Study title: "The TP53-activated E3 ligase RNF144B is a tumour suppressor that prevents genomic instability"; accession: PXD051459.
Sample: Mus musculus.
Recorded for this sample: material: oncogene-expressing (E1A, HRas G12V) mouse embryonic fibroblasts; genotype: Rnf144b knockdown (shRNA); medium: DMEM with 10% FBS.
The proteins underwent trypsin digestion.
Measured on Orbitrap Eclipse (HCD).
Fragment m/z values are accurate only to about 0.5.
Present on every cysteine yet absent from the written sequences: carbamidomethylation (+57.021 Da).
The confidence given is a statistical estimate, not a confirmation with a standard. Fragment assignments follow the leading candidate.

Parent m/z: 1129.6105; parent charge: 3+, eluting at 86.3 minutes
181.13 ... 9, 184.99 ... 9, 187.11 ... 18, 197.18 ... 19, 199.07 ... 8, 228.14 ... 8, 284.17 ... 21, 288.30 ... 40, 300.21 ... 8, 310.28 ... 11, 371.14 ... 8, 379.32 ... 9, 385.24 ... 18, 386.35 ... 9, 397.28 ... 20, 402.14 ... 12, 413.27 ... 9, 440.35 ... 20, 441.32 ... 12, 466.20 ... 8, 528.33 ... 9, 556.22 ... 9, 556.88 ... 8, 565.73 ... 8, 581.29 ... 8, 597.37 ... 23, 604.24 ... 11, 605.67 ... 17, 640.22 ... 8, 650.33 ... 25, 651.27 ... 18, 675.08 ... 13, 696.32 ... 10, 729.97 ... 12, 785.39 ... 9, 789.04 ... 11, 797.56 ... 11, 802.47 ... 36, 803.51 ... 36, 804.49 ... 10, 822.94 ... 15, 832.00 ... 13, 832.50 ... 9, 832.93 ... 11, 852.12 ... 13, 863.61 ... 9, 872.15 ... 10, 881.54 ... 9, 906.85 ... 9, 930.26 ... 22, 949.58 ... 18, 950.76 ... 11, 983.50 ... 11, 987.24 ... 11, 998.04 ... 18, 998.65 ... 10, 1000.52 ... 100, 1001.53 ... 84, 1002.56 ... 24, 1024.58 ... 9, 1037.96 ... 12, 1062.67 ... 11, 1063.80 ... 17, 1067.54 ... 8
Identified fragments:
604.24,y5+
802.47,y7+ +PT
1000.52,y9+ +PT
906.85,y17++
440.35,b4+
949.58,b9+
1062.67,b10+ +I
832.00,b16++
930.26,b18++ +PV
385.24,y3-H2O+
785.39,y7-NH3+
983.50,y9-NH3+
950.76,b9+ 13C
ID: RLGLPLPSDISEPTVSPVISTVQPTPTSNQQK
Match confidence: 90%
PTMs: none; Formula: C148H248N40O50; Precursor error: +0.1 ppm; Intensity explained: 28%; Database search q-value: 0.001; Source protein: WW domain-binding protein 4 (Wbp4, Q61048); Protein's organism: Mus musculus